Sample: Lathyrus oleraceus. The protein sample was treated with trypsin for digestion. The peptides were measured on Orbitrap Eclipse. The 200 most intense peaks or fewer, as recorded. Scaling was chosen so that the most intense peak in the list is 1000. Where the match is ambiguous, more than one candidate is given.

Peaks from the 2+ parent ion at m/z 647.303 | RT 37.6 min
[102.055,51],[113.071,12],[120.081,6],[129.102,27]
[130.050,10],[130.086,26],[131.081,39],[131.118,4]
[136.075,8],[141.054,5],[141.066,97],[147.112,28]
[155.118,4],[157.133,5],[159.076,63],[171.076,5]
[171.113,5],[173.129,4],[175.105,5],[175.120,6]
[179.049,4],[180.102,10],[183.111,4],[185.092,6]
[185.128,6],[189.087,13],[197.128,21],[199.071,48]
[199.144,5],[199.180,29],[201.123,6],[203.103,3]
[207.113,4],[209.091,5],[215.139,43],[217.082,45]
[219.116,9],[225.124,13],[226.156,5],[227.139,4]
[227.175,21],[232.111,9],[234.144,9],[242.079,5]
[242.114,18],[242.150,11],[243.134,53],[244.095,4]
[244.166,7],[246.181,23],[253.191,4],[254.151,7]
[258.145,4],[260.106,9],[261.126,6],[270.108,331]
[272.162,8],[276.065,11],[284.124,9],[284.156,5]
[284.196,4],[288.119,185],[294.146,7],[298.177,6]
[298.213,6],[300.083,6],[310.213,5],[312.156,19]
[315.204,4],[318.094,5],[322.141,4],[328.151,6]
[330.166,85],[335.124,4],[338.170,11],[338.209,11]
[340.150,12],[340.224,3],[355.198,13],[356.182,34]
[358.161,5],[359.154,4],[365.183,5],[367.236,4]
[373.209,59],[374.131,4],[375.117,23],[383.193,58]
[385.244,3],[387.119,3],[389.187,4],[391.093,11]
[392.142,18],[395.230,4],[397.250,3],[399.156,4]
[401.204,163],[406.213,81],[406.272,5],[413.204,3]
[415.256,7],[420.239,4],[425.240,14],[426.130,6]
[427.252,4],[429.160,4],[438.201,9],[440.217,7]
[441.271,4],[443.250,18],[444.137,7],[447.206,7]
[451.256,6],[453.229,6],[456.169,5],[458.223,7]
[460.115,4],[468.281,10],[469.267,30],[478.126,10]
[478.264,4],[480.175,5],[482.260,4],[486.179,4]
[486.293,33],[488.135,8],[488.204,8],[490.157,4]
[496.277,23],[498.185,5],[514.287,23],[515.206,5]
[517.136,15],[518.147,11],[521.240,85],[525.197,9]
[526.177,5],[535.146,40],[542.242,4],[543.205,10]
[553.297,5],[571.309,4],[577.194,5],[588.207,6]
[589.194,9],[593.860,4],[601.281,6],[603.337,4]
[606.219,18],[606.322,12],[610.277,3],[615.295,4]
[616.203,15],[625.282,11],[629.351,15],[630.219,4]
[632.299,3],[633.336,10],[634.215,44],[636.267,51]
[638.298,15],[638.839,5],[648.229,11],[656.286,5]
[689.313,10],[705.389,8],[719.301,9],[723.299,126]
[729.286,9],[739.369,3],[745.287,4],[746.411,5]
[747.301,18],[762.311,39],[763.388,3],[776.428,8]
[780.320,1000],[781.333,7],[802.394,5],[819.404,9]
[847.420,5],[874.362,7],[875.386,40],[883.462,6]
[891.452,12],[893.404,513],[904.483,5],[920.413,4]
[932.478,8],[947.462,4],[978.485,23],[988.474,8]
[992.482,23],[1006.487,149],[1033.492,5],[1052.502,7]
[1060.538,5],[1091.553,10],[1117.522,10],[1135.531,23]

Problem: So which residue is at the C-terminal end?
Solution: Lysine (K)

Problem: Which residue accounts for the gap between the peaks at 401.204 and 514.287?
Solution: The step is 113.083; leucine or isoleucine (L/I) has residue mass 113.084 and matches it.

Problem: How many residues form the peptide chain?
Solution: Its length is 12 residues.

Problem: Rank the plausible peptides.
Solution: ASELLGSDDC(cam)VK (confidence 99%)

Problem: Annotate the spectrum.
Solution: 102.06: imm E; 129.10: y(1)-18; 130.09: y(1)-17; 131.08: a(2); 141.07: b(2)-18; 147.11: y(1); 159.08: b(2); 171.11: LG internal; 189.09: SE-28 internal; 199.07: SE-18 internal; 199.18: LL-28 internal; 215.14: EL-28 internal; 217.08: SE internal; 225.12: EL-18 internal; 227.18: LL internal; 232.11: C(cam)V-28 internal; 243.13: EL internal; 246.18: y(2); 258.15: LGS internal; 260.11: C(cam)V internal; 270.11: b(3)-18; 276.07: DC(cam) internal; 284.20: LLG internal; 288.12: b(3); 300.08: SDD-18 internal; 312.16: SEL-18 internal; 318.09: SDD internal; 330.17: SEL internal; 373.21: a(4); 375.12: GSDD internal; 383.19: b(4)-18; 389.19: y(3)-17; 391.09: DDC(cam) internal; 401.20: b(4); 406.21: y(3); 438.20: y(8)-18^2; 443.25: SELL internal; 447.21: y(8)^2; 478.13: SDDC(cam) internal; 486.29: a(5); 490.16: DDC(cam)V internal; 496.28: b(5)-18; 514.29: b(5); 521.24: y(4); 553.30: b(6)-18; 571.31: b(6); 636.27: y(5); 638.30: precursor-18^2; 723.30: y(6); 762.31: y(7)-18; 780.32: y(7); 875.39: y(8)-18; 893.40: y(8); 988.47: y(9)-18; 1006.49: y(9); 1117.52: y(10)-18; 1135.53: y(10)

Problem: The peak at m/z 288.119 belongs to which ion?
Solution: m/z 288.119 = b(3); the first 3 residues (ASE), charge 1+.

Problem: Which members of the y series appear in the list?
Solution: y1, y2, y3, y4, y5, y6, y7, y8, y9 and y10.